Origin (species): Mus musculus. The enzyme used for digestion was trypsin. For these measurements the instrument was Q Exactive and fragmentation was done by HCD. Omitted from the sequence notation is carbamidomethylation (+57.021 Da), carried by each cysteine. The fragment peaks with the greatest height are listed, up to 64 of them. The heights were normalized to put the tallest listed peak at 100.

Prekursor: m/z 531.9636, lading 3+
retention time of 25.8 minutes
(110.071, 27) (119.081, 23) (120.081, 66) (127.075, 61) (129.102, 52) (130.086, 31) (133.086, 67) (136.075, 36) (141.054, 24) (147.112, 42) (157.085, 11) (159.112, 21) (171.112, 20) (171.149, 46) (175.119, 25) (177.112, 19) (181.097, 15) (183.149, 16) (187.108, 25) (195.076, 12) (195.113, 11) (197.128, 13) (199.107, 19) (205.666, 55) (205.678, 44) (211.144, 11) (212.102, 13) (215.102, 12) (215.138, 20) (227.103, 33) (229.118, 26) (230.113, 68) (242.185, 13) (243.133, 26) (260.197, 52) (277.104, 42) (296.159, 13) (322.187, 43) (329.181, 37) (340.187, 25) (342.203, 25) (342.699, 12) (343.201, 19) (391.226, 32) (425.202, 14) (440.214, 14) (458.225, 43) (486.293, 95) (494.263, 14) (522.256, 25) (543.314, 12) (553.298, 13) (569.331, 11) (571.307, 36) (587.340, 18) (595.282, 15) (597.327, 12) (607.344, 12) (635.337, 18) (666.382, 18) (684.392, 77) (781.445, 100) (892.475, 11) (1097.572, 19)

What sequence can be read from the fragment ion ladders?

The precursor has m/z 531.9636 and charge 3+, which gives a neutral mass of 1592.869 Da.

y series, C-terminal end first, starting from the mass of water plus a proton (19.018):
y1 147.112: +128.094 = K
y2 260.197: +113.085 = L/I
y4 486.293: +226.096 = a gap that could be E + P
y5 587.340: +101.047 = T
y7 781.445: +194.105 = perhaps P + P
Last y ion to MH+: 812.43 = unidentified residues

The b-ion series, read from the N-terminus, with a start of 1.007 (one proton):
b2 230.113: +229.106 = a gap that could be Q + T
b3 329.181: +99.068 = V
b4 458.225: +129.044 = E
b5 571.307: +113.082 = L/I
b6 684.392: +113.085 = L/I

Given the precursor mass, the b ion at 684.392 and the y ion at 781.445 break bonds that are 129.05 apart: E

Sequence with mass gaps: [229.106 Da]VELLE[194.105 Da]T[226.096 Da]LK. Any L could be I.

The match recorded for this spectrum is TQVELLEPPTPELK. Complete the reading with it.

229.106 Da is TQ, whose residues add up to 229.106.
194.105 Da is PP, whose residues add up to 194.106.
226.096 Da is PE, whose residues add up to 226.095.
The whole peptide comes to 1592.866 Da, against 1592.869 measured.

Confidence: near certain
Fragment ions: 147.112 = y1, 260.197 = y2, 486.293 = y4, 587.340 = y5, 342.699 = y6++, 781.445 = y7, 391.226 = y7++, 230.113 = b2, 329.181 = b3, 458.225 = b4, 571.307 = b5, 684.392 = b6, 129.102 = y1-H2O, 130.086 = y1-NH3, 242.185 = y2-H2O, 569.331 = y5-H2O, 212.102 = b2-H2O, 440.214 = b4-H2O, 553.298 = b5-H2O, 666.382 = b6-H2O, 892.475 = b8-H2O, 543.314 = a5, 296.159 = internal PPT, 340.187 = internal LEP, 342.203 = internal VEL, 425.202 = internal EPPT, 522.256 = internal PPTPE, 635.337 = internal PPTPEL